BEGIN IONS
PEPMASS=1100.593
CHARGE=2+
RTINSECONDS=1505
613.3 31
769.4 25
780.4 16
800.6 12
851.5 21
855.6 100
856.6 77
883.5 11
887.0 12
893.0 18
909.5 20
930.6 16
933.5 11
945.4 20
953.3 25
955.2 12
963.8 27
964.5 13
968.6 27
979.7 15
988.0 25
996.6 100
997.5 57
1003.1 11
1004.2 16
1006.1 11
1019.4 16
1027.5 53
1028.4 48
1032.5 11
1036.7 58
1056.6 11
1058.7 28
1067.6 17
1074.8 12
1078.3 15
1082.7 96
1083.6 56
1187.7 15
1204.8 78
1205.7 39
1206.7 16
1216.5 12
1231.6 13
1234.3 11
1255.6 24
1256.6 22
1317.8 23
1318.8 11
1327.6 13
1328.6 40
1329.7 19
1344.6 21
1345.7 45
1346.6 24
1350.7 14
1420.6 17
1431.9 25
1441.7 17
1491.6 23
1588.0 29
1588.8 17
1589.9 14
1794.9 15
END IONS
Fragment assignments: [(780.4, "y7+"), (851.5, "y8+"), (979.7, "y9+"), (1204.8, "y11+"), (1317.8, "y12+"), (1431.9, "y13+"), (1588.0, "y15+"), (909.5, "y17++"), (953.3, "y18++"), (613.3, "b6+"), (769.4, "b8+"), (883.5, "b9+"), (996.6, "b10+"), (1794.9, "b18+"), (1027.5, "b20++"), (855.6, "a9+"), (968.6, "a10+"), (997.5, "b10+ 13C"), (1205.7, "y11+ 13C"), (1318.8, "y12+ 13C"), (1588.8, "y15+ 13C")]
Leading candidate: AHSSMVGVNLPQKAGGFLMKK (very high)
Modified residues: none | Molecular formula: C97H162N28O26S2 | Source protein: Phosphoglycerate kinase 1 (Pgk1, P16617) | Position in protein: 172-192 | Order not shown by the fragments: A1-S3, M5-V6, G7-V8, P11-Q12, G15-L18, M19-K20

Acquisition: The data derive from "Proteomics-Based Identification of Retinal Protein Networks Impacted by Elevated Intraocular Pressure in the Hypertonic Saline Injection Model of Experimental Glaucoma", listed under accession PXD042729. The sample analysed here came from Rattus norvegicus. Retinal protein extraction, reduction, alkylation and trypsin digestion; nanoLC on a 15 cm EASY-Spray PepMap C18 column with a 2 h gradient; data-dependent CID MS/MS on an LTQ Orbitrap Velos Pro; two technical repeats per sample. Experimental condition: strain: Brown Norway; material: retina; health: ocular hypertension; treatment: hypertonic saline episcleral vein injection; time: 3 weeks after ocular hypertension. Digestion: trypsin. For these measurements the instrument was LTQ Orbitrap Velos. MS2 resolution: low (0.5 m/z tolerance).